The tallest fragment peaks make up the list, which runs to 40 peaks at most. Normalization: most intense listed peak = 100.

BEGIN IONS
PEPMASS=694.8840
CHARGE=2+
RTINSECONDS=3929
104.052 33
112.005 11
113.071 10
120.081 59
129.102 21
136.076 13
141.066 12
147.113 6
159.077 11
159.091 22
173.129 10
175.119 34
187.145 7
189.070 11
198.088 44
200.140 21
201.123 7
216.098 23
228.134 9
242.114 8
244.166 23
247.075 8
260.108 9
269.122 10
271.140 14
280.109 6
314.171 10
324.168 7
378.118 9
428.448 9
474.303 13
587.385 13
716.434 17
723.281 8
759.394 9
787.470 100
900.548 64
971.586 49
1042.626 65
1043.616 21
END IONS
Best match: GTGMAALAELLVSR (prob. 0.80); alternatively GTGMAALAEILVSR (prob. 0.15)
The I/L forms fit the peaks equally well.
Measured neutral mass: 1387.753 Da
Assignments (top candidate):
mz,ion
787.470,y7
1042.626,y10
900.548,y8
971.586,y9
198.088,b3-H2O
175.119,y1
104.052,imm. M
216.098,b3
716.434,y6
474.303,y4
587.385,y5
141.066,b2-H2O
159.077,b2
189.070,int GM
314.171,int LAE
260.108,int GMA

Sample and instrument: Sample conditions: organism: Treponema pedis; material: cell pellet. Protease used: trypsin. Measured on Q Exactive.